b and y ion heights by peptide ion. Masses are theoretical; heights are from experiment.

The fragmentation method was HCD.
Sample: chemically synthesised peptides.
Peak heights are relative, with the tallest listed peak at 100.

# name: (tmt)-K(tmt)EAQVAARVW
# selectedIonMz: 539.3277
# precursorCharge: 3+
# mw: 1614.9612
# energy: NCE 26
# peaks
205.097=29 = y1; 294.218=24 = b1^2+
304.166=19 = y2; 358.739=91 = b2^2+
394.258=61 = b3^2+; 458.287=95 = b4^2+
507.821=100 = b5^2+; 543.340=97 = b6^2+
578.858=36 = b7^2+; 602.341=59 = y5
701.409=42 = y6; 829.468=54 = y7
900.505=58 = y8

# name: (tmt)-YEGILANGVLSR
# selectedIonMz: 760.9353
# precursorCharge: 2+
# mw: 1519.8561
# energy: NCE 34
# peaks
175.119=90 = y1; 262.151=20 = y2
375.235=13 = y3; 393.234=94 = b1
474.303=6 = y4; 522.276=100 = b2
531.325=17 = y5; 564.822=3 = y11^2+
579.298=43 = b3; 645.368=19 = y6
692.382=83 = b4; 716.405=40 = y7
805.466=62 = b5; 829.489=51 = y8
876.503=39 = b6; 942.573=13 = y9
990.546=16 = b7; 999.595=72 = y10
1047.567=39 = b8; 1128.637=64 = y11
1146.636=33 = b9; 1259.720=13 = b10
1346.752=19 = b11

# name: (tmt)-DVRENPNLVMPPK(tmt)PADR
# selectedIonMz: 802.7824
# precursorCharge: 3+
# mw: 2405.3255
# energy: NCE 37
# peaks
175.119=88 = y1; 300.687=6 = b3^2+
345.197=27 = b1; 422.230=11 = b5^2+
444.266=8 = b2; 456.777=5 = y6^2+
458.236=24 = y4; 470.756=9 = b6^2+
505.303=57 = y7^2+; 527.778=94 = b7^2+
570.823=55 = y8^2+; 584.320=100 = b8^2+
620.358=14 = y9^2+; 633.854=87 = b9^2+
676.900=4 = y10^2+; 699.374=38 = b10^2+
729.409=5 = b4; 782.448=31 = y12^2+
843.452=7 = b5; 912.546=23 = y6
1009.599=84 = y7; 1031.575=19 = y16^2+
1054.548=12 = b7; 1116.614=21 = b16^2+
1140.640=26 = y8; 1167.632=8 = b8
1239.708=15 = y9; 1266.700=5 = b9

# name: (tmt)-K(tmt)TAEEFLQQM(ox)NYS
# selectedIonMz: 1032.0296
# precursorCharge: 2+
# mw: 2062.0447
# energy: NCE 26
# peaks
269.113=6 = y2; 383.156=4 = y3
530.192=14 = y4; 582.837=16 = b6^2+
587.428=14 = b1; 639.379=20 = b7^2+
658.250=14 = y5; 688.476=3 = b2
703.408=51 = b8^2+; 759.513=6 = b3
767.438=96 = b9^2+; 786.309=8 = y6
840.955=65 = b10^2+; 888.555=17 = b4
897.977=96 = b11^2+; 899.393=4 = y7
979.508=100 = b12^2+; 1017.598=25 = b5
1164.667=34 = b6; 1277.751=44 = b7
1405.809=43 = b8; 1533.868=12 = b9

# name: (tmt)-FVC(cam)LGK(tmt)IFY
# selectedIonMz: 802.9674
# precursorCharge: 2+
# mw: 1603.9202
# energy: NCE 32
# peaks
329.150=3 = y2; 377.239=67 = b1
476.307=48 = b2; 582.354=87 = b6^2+
636.338=38 = b3; 638.896=100 = b7^2+
712.430=94 = b8^2+; 749.422=26 = b4
799.492=15 = y4; 806.443=16 = b5
856.513=52 = y5; 969.597=23 = y6
1129.628=54 = y7; 1163.701=4 = b6
1228.696=40 = y8

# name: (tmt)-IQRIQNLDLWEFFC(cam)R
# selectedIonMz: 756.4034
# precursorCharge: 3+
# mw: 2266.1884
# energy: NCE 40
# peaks
175.119=39 = y1; 314.211=11 = b3^2+
335.150=8 = y2; 343.254=24 = b1
434.782=5 = b5^2+; 471.313=10 = b2
482.218=10 = y3; 491.803=11 = b6^2+
548.345=5 = b7^2+; 605.859=100 = b8^2+
629.286=30 = y4; 662.401=30 = b9^2+
740.498=2 = b4; 758.329=20 = y5
819.962=27 = b11^2+; 893.496=6 = b12^2+
944.408=23 = y6; 982.600=5 = b6
1047.046=5 = b14^2+; 1057.492=44 = y7
1172.519=16 = y8; 1210.711=22 = b8
1285.603=5 = y9; 1323.795=5 = b9
1399.646=4 = y10

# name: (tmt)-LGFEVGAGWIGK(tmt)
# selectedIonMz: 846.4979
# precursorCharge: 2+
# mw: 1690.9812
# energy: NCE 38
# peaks
343.254=51 = b1; 376.276=35 = y1
400.276=41 = b2; 433.297=100 = y2
546.381=45 = y3; 547.344=31 = b3
675.374=4 = y11^2+; 676.387=87 = b4
732.461=18 = y4; 775.455=35 = b5
789.482=34 = y5; 832.477=28 = b6
860.519=16 = y6; 903.514=21 = b7
917.541=52 = y7; 960.535=31 = b8
1016.609=25 = y8; 1145.652=12 = y9
1146.615=27 = b9; 1259.699=12 = b10
1292.720=5 = y10; 1316.720=4 = b11
1349.741=18 = y11

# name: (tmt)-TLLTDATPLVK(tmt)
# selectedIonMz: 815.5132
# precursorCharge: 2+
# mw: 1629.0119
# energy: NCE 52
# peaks
331.218=100 = b1; 376.276=30 = y1
444.302=45 = b2; 475.344=10 = y2
557.386=16 = b3; 588.428=2 = y3
658.434=4 = b4; 685.481=5 = y4
773.461=27 = b5; 844.498=3 = b6

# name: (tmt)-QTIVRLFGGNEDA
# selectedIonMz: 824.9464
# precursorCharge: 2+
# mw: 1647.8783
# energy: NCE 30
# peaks
358.229=12 = b1; 459.276=5 = b2
470.811=2 = b6^2+; 544.345=4 = b7^2+
562.210=2 = y6; 572.361=6 = b3
572.856=3 = b8^2+; 601.366=2 = b9^2+
658.388=4 = b10^2+; 671.429=5 = b4
709.279=2 = y7; 722.909=19 = b11^2+
780.423=100 = b12^2+; 827.530=2 = b5
940.614=1 = b6; 978.464=3 = y9
1077.532=3 = y10; 1087.682=3 = b7
1190.616=4 = y11; 1291.664=8 = y12

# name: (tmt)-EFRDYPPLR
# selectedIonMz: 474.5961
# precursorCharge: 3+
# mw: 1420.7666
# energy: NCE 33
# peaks
175.119=56 = y1; 241.658=14 = y4^2+
288.203=3 = y2; 331.695=13 = b3^2+
359.213=22 = b1; 385.256=24 = y3
389.208=74 = b4^2+; 470.740=100 = b5^2+
482.309=54 = y4; 506.281=7 = b2
519.266=33 = b6^2+; 532.288=45 = y8^2+
567.793=38 = b7^2+; 624.335=27 = b8^2+
645.372=41 = y5; 760.399=41 = y6